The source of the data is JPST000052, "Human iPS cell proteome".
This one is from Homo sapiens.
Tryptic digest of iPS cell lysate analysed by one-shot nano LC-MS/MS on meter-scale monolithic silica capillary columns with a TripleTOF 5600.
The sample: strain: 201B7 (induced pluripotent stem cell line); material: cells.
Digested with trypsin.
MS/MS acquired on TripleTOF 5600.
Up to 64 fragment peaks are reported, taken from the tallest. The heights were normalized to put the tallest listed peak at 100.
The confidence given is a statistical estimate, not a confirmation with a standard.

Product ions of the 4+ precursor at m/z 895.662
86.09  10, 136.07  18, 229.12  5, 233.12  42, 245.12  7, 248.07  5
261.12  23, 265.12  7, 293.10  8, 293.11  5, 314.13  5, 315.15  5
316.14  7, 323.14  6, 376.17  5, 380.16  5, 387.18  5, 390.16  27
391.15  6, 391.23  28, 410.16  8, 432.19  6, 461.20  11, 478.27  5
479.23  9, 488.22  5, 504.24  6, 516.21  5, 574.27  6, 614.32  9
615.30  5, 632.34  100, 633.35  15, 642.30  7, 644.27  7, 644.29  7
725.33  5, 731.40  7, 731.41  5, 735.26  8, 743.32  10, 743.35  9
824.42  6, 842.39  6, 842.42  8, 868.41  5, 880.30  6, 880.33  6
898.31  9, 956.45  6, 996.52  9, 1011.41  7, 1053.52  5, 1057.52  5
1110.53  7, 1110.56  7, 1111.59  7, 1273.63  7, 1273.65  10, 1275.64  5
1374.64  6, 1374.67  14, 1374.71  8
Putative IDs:
  DGSC[Carbamidomethyl]SVEYIPYEAGTYSLNVTYGGHQVPGSPFK 90%
Modified residues: carbamidomethylation on C4
Calculated monoisotopic mass: 3578.6300 Da
Backbone bonds with an ion: 11 of 32
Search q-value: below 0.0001
Protein match: Filamin-A (FLNA, P21333)
Protein positions: 1407-1439
Species: Homo sapiens
Neutral mass: 3578.619 Da
Residues the ladder does not order: D1-E7, P10-V20, H25-Q26, P28-G29, P31-K33
Assigned peaks: 380.16 -> internal-GGHQ; 391.23 -> y3; 461.20 -> internal-PYEA; 478.27 -> y4; 614.32 -> y6-H2O; 632.34 -> y6; 731.41 -> y7; 735.26 -> b7; 842.42 -> y16-NH3++; 880.30 -> b8-H2O; 898.31 -> b8; 996.52 -> y9; 1011.41 -> b9; 1110.56 -> y11; 1273.63 -> y12; 1374.67 -> y13